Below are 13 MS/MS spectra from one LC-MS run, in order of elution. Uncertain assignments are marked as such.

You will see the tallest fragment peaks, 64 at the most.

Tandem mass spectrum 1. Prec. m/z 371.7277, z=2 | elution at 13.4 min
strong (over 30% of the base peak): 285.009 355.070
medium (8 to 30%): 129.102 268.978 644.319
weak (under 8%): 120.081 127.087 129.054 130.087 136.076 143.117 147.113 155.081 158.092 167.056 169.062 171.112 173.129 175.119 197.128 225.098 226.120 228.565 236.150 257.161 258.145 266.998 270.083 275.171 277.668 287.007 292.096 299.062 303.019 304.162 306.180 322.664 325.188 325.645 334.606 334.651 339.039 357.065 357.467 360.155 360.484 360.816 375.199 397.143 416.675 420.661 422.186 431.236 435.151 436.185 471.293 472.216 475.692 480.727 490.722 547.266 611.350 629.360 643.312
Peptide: LGTPVQK
Posterior probability: 0.75
Peak assignments: 129.102: y1-H2O, 471.293: y4, 147.113: y1, 130.087: y1-NH3, 629.360: y6, 611.350: y6-H2O, 258.145: y2-NH3, 306.180: y6-H2O++, 275.171: y2, 171.112: b2, 257.161: y2-H2O, 236.150: y4++, 143.117: a2, 277.668: y5-H2O++

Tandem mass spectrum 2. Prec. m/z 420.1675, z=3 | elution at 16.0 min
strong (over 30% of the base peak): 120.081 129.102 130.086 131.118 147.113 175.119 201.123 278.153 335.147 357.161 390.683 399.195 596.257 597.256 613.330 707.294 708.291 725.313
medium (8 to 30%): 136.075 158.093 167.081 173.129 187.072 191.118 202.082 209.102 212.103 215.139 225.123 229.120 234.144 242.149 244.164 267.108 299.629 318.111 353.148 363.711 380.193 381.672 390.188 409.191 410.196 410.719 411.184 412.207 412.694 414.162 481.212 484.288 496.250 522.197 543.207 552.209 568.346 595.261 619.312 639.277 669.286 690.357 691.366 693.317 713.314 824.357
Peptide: unidentified

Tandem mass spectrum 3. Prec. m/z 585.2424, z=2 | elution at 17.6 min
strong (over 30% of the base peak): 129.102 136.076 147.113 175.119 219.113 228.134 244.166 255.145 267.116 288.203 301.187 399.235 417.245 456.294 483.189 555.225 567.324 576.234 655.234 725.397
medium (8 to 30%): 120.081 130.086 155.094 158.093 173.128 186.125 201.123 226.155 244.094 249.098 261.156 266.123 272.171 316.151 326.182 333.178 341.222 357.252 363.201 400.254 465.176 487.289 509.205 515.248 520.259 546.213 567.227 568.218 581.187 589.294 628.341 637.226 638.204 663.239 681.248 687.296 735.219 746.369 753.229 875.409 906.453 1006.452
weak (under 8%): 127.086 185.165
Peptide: GAVAEDGDELR with a calcium ion in place of two protons (+37.947 Da); the site is not settled
Posterior probability: 0.90
Source protein: DNA repair nuclease/redox regulator APEX1 (APEX1, P27695)
Peak assignments: 576.234: p-H2O++, 175.119: y1, 399.235: y3-H2O, 228.134: b3, 417.245: y3, 288.203: y2, 753.229: b8, 589.294: y5, 515.248: y4-NH3, 158.093: y1-NH3, 581.187: b6, 687.296: y6-NH3, 735.219: b8-H2O, 638.204: b7

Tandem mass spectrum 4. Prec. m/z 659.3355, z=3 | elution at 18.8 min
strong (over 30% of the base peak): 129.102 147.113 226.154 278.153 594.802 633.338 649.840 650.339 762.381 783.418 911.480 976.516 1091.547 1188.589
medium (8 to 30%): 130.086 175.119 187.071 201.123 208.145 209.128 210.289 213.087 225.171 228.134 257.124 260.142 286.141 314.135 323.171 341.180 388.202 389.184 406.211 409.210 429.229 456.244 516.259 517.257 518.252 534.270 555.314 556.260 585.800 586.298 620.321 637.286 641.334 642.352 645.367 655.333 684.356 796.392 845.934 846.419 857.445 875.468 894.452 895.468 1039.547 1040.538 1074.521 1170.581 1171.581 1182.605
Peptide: GEVVNTHGPVEPDKDNIR
Posterior probability: 0.90
Chemical formula: C83H134N26O30
Precursor error: +4.4 ppm
Bonds covered: 8 of 17
Source protein: Glycylpeptide N-tetradecanoyltransferase 1 (NMT1, P30419)
Specificity: one end was not made by the enzyme
Peak assignments: 175.119: y1, 534.270: y9-H2O++, 857.445: y7, 187.071: b2, 389.184: b8-NH3++, 286.141: b3, 645.367: y5, 845.934: y15++, 796.392: y14++, 620.321: y11++, 429.229: y7++, 895.468: y16++, 1182.605: y10

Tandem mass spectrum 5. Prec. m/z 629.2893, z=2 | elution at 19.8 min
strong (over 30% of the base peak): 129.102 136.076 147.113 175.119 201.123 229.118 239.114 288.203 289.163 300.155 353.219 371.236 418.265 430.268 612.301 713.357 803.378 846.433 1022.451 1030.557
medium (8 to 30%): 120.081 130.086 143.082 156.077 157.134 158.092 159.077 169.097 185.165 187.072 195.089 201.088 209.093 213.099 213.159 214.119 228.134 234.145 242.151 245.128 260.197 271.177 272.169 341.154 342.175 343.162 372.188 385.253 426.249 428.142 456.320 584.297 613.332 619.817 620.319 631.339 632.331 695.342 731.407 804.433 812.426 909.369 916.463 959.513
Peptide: DGSGEVGTTLQGH
Posterior probability: 0.75
Peak assignments: 713.357: y7, 195.089: y2-H2O, 812.426: y8, 341.154: y3, 156.077: y1, 213.099: y2, 428.142: b5-H2O, 695.342: y7-H2O

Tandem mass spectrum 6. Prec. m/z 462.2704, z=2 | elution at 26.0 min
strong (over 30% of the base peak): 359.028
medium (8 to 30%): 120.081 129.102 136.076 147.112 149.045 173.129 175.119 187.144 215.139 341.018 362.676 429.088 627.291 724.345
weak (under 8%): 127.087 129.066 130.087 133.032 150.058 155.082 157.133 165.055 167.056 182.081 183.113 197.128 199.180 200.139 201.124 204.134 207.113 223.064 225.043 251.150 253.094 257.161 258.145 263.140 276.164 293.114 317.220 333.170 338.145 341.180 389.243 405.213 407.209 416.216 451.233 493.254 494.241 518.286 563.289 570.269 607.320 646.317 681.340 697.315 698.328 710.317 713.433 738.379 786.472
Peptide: HDLQLLGK
Posterior probability: 0.85
Chemical formula: C41H70N12O12
Precursor error: +2.8 ppm
Bonds covered: 6 of 7
Source protein: Apolipoprotein B-100 (APOB, P04114)
Specificity: one end was not made by the enzyme
Peak assignments: 129.102: y1-H2O, 147.112: y1, 494.241: b4, 204.134: y2, 130.087: y1-NH3, 607.320: b5, 253.094: b2, 317.220: y3, 786.472: y7

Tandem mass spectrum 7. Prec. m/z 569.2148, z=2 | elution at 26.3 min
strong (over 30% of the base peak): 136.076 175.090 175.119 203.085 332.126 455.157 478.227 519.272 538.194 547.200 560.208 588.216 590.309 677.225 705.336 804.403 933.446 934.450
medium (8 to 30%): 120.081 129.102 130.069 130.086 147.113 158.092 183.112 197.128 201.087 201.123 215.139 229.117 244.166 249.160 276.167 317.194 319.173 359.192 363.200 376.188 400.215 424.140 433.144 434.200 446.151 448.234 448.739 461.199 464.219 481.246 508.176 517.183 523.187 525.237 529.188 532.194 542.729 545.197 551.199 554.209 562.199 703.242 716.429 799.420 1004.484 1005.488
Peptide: VEFMDDTSR and a calcium ion in place of two protons (+37.947 Da), position not fixed by the fragments
Posterior probability: 0.90
Source protein: Small ribosomal subunit protein eS28 (RPS28, P62857)
Peak assignments: 175.119: y1, 560.208: p-H2O++, 478.227: y4, 455.157: y7++, 363.200: y3, 201.123: a2, 120.081: F immonium, 229.117: b2, 461.199: y4-NH3, 446.151: y7-H2O++, 376.188: b3, 158.092: y1-NH3

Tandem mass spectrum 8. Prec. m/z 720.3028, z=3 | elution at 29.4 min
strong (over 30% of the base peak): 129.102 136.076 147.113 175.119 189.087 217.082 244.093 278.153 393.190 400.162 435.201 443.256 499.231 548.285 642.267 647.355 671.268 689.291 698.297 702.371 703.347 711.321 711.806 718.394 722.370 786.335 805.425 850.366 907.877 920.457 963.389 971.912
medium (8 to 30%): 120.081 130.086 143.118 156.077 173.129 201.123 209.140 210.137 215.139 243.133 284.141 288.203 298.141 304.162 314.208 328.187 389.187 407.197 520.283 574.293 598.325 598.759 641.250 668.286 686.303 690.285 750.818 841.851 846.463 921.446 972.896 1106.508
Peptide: SEQDQAENEGEDSAVLMER plus a sodium ion in place of a proton (+21.982 Da), site not determined
Posterior probability: 0.90
Peak assignments: 175.119: y1, 548.285: y4, 647.355: y5, 907.877: y16++, 189.087: a2, 805.425: y7, 217.082: b2, 435.201: y3, 971.912: y17++, 786.335: y14++, 920.457: y8, 718.394: y6, 963.389: y17-NH3++, 850.366: y15++, 841.851: y15-NH3++, 750.818: y13++, 641.250: b6-H2O, 686.303: y12++, 304.162: y2, 1106.508: y10

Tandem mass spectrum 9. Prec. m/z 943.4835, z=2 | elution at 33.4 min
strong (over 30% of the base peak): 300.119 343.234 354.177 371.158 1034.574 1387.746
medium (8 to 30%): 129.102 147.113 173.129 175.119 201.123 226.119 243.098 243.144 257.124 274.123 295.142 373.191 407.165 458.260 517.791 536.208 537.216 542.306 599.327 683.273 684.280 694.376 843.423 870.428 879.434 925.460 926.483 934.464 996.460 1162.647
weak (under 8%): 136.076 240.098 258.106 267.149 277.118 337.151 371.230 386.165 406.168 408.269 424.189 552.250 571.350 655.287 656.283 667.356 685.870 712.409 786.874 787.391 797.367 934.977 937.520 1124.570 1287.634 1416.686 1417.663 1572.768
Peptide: no confident match

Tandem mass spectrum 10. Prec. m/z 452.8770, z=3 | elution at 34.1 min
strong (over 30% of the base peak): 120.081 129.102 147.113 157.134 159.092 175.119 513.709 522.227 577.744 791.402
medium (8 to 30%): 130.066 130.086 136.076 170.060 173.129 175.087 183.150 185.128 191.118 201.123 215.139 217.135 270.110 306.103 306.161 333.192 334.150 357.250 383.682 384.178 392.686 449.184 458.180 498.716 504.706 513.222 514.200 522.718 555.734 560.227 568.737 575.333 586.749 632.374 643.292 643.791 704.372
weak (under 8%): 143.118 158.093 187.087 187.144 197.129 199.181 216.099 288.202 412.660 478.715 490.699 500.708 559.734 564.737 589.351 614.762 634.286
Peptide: ALESGDVNTVWK with a calcium ion in place of two protons (+37.947 Da) (unlocalised)
Posterior probability: 0.90
Source protein: Ras GTPase-activating-like protein IQGAP1 (IQGAP1, P46940)
Peak assignments: 157.134: a2, 129.102: y1-H2O, 577.744: y10-H2O++, 159.092: W immonium, 513.709: y9-NH3++, 522.227: y9++, 147.113: y1, 130.086: y1-NH3, 513.222: y9-H2O++, 586.749: y10++, 185.128: b2, 333.192: y2, 643.791: y11++ M+1, 643.292: y11++, 634.286: y11-H2O++, 478.715: y8++

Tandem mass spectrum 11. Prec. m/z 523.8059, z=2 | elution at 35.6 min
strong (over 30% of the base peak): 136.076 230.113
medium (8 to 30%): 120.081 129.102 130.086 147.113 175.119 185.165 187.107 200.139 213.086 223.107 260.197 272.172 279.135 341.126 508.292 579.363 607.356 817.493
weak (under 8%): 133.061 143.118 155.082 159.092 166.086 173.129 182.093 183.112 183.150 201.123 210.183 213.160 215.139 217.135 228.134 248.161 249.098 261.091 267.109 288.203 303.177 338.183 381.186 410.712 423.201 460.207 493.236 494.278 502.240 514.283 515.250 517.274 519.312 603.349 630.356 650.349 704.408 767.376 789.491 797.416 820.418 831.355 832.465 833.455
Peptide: LLSHGVPLPN
Posterior probability: 0.99
Chemical formula: C48H79N13O13
Precursor error: +5.0 ppm
Bonds covered: 5 of 9
Source protein: Nuclear pore complex protein Nup160 (NUP160, Q12769)
Specificity: one end was not made by the enzyme
Peak assignments: 230.113: y2, 607.356: b6, 213.086: y2-NH3, 817.493: b8, 579.363: a6, 508.292: b5, 133.061: y1, 381.186: int(SHGV), 704.408: b7, 338.183: int(LSH)

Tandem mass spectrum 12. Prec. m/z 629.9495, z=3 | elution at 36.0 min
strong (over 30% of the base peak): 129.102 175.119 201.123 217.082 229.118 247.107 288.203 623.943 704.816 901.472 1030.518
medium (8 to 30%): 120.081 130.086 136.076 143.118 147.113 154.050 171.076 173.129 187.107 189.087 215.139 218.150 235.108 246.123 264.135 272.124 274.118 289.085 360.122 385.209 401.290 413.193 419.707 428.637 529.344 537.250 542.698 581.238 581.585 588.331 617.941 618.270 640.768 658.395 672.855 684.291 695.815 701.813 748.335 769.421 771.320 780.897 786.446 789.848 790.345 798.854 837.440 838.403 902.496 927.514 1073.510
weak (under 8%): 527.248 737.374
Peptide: QYTSPEEIDAQLQAEK with a calcium ion in place of two protons (+37.947 Da) (unlocalised)
Posterior probability: 0.40
Peak assignments: 129.102: y1-H2O, 623.943: p-H2O+++, 704.816: y12++, 147.113: y1, 136.076: Y immonium, 798.854: y14++, 130.086: y1-NH3, 748.335: y13++, 790.345: y14-NH3++, 264.135: a2, 695.815: y12-H2O++, 588.331: y5, 789.848: y14-H2O++, 385.209: y7-H2O++, 769.421: y7-H2O, 274.118: b2-H2O, 527.248: y9++

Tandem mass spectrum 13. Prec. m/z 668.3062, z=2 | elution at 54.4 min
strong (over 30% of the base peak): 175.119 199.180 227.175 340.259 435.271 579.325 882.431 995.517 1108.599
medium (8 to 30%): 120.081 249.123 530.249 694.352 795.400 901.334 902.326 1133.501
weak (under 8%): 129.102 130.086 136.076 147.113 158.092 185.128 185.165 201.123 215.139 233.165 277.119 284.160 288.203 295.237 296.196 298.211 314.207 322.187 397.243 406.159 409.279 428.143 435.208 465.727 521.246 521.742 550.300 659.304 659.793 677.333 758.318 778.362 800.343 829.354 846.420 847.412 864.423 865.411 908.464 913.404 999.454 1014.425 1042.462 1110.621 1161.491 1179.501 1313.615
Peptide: FEELNMDLFR + a sodium ion in place of a proton (+21.982 Da) (site open)
Posterior probability: 0.90
Source protein: Endoplasmic reticulum chaperone BiP (HSPA5, P11021)
Peak assignments: 175.119: y1, 435.271: y3, 901.334: b7, 530.249: y8++, 120.081: F immonium, 249.123: a2, 1133.501: a9, 277.119: b2, 428.143: b3, 659.793: p-NH3++, 908.464: y7, 1161.491: b9, 659.304: p-H2O++, 1014.425: b8, 1042.462: y8-NH3, 158.092: y1-NH3, 322.187: y2, 550.300: y4, 521.246: y8-H2O++, 778.362: y6-NH3

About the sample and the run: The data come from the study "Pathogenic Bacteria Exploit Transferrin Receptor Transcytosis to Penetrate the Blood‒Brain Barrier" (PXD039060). The sample was sourced from Homo sapiens. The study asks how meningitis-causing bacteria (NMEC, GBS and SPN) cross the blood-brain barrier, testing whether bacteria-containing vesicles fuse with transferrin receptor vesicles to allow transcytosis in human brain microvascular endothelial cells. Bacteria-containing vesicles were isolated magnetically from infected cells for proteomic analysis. Sample conditions: strain: HBMEC (human brain microvascular endothelial cells). Protease: trypsin. Instrument = Q Exactive HF; fragmentation = HCD.